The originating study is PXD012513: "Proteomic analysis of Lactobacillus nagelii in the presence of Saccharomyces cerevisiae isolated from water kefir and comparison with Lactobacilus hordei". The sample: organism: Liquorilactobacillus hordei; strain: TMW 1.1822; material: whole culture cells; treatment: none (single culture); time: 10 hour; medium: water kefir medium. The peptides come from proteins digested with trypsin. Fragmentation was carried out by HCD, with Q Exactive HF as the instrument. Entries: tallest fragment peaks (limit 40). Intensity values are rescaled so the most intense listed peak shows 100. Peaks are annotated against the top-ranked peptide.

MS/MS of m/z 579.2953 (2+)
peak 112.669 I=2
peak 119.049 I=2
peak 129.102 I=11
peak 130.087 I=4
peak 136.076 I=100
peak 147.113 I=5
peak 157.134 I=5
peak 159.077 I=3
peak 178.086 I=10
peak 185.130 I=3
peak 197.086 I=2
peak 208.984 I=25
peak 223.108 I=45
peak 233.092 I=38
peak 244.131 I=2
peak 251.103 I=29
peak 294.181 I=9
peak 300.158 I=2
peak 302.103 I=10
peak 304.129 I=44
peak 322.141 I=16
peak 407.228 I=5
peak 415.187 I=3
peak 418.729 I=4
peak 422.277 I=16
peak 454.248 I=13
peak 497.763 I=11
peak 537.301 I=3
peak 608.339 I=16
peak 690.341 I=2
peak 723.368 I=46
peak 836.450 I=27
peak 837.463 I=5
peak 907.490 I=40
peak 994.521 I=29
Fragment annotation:
147.113 → y1
294.181 → y2
422.277 → y3
537.301 → y4
608.339 → y5
723.368 → y6
836.450 → y7
418.729 → y7^2+
907.490 → y8
454.248 → y8^2+
994.521 → y9
497.763 → y9^2+
251.103 → b2
322.141 → b3
129.102 → y1-18
130.087 → y1-17
233.092 → b2-18
304.129 → b3-18
223.108 → a2
157.134 → AL-28 internal
159.077 → SA internal
185.130 → AL internal
244.131 → DK internal
300.158 → ALD internal
136.076 → imm. Y
Top hit: YSALDADKFK - 99%
Modified residues: none
Theoretical neutral mass: 1156.5764 Da
Precursor mass error: -0.3 ppm
Intensity explained: 89%
Bond coverage: 9 of 9
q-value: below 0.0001
Species: Liquorilactobacillus hordei